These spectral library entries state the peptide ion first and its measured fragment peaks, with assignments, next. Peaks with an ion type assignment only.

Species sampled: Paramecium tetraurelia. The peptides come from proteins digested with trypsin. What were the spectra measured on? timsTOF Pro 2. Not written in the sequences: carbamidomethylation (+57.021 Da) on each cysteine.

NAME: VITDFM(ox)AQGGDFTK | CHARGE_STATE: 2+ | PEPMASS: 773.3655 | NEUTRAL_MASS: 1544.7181
120.081,195 (immonium F)
129.103,62 (y1-H2O)
147.113,100 (y1)
185.165,999 (a2)
213.160,525 (b2)
410.136,82 (internal-DFM(ox))
511.183,97 (internal-TDFM(ox))
624.300,547 (y6)
735.333,164 (y7-NH3)
823.391,393 (y8)
906.430,129 (y9-CH4SO)
952.429,77 (y9-H2O)
970.430,324 (y9)
1117.493,307 (y10)
1232.533,125 (y11)
1333.558,935 (y12)
Posterior probability: 99%